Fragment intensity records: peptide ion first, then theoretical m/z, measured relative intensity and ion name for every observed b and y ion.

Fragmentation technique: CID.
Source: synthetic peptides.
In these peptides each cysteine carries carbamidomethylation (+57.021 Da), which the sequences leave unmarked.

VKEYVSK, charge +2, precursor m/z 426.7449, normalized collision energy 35
147.113 / 3% <y1>
228.171 / 11% <b2>
234.145 / 6% <y2>
333.213 / 3% <y3>
357.213 / 6% <b3>
377.211 / 42% <y6^2+>
496.277 / 12% <y4>
520.277 / 2% <b4>
619.345 / 5% <b5>
625.319 / 100% <y5>
706.377 / 5% <b6>
753.414 / 11% <y6>

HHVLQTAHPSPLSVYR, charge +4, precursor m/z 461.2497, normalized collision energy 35
175.119 / 1% <y1>
187.600 / 2% <b3^2+>
219.129 / 5% <y3^2+>
244.142 / 13% <b4^2+>
262.645 / 13% <y4^2+>
275.125 / 7% <b2>
308.831 / 19% <b8^3+>
338.182 / 35% <y2>
358.696 / 22% <b6^2+>
367.713 / 40% <y6^2+>
370.193 / 44% <b10^3+>
374.194 / 10% <b3>
402.544 / 20% <b11^3+>
437.251 / 22% <y3>
452.574 / 33% <y12^3+>
462.744 / 2% <b8^2+>
469.249 / 23% <b13^3+>
487.278 / 16% <b4>
490.268 / 3% <y13^3+>
524.283 / 100% <y4>
528.285 / 1% <y9^2+>
554.786 / 38% <b10^2+>
563.804 / 5% <y10^2+>
603.312 / 14% <b11^2+>
614.328 / 11% <y11^2+>
615.336 / 16% <b5>
637.367 / 4% <y5>
659.854 / 66% <b12^2+>
678.357 / 13% <y12^2+>
703.370 / 22% <b13^2+>
716.384 / 9% <b6>
734.420 / 15% <y6>
752.905 / 2% <b14^2+>
787.421 / 4% <b7>

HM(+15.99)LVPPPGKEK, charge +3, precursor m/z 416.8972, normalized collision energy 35
249.131 / 7% <b4^2+>
285.102 / 4% <b2>
297.657 / 40% <b5^2+>
328.192 / 6% <y6^2+>
346.183 / 5% <b6^2+>
376.719 / 72% <y7^2+>
394.710 / 1% <b7^2+>
398.186 / 10% <b3>
461.272 / 5% <y4>
497.254 / 100% <b4>
551.789 / 5% <b10^2+>
556.313 / 3% <y10^2+>
558.325 / 68% <y5>
594.307 / 10% <b5>
655.377 / 23% <y6>
752.430 / 14% <y7>